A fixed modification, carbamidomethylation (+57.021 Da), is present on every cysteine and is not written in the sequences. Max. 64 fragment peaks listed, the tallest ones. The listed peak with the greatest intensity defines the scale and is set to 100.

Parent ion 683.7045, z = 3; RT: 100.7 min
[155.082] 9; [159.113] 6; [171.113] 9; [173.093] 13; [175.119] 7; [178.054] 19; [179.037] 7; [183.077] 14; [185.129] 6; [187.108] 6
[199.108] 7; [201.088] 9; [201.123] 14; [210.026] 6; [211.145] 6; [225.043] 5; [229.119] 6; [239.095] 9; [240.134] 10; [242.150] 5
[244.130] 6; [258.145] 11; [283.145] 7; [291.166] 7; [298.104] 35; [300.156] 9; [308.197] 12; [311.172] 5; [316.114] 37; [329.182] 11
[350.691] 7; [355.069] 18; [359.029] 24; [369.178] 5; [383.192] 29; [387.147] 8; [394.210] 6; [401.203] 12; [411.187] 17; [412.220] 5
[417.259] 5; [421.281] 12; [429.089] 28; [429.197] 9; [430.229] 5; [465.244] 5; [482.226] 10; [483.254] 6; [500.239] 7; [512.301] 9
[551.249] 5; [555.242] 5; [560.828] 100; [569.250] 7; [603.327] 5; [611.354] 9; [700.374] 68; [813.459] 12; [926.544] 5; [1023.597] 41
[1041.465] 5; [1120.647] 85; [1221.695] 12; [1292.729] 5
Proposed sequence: EADIASVAATPPLLPGEKNR
How sure: very strong
Modifications: none | Theoretical neutral mass: 2048.0902 Da | Error: +0.7 ppm | Intensity explained: 76% | Backbone bonds with an ion: 14 of 19 | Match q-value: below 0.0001 | Species: Leishmania tarentolae | Neutral mass: 2048.092 Da
Fragment matches:
ion	m/z
internal PG	155.08
internal SV-CO	159.11
internal VA	171.11
a2	173.09
y1	175.12
b2-H2O	183.08
internal IA	185.13
internal SV	187.11
internal TP	199.11
b2	201.09
internal DI-CO	201.12
internal PL	211.15
internal DI	229.12
internal EK-H2O	240.13
internal VAA	242.15
internal AAT	244.13
internal EK	258.15
b3-H2O	298.10
internal ADI	300.16
internal PPL	308.20
b3	316.11
internal ASVA	329.18
y6²⁺	350.69
a4	401.20
b4-H2O	411.19
internal PGEK	412.22
y3	417.26
internal PPLL	421.28
b4	429.20
b5-H2O	482.23
b5	500.24
y9²⁺	512.30
y10²⁺	560.83
y5	603.33
y11²⁺	611.35
y6	700.37
y7	813.46
y8	926.54
y9	1023.60
y10	1120.65
y11	1221.70
y12	1292.73

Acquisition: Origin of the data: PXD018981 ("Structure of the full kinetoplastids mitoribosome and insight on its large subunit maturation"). Species in the dataset: Leishmania tarentolae and Trypanosoma cruzi cruzi. Digestion: trypsin. Instrument: Q Exactive, HCD.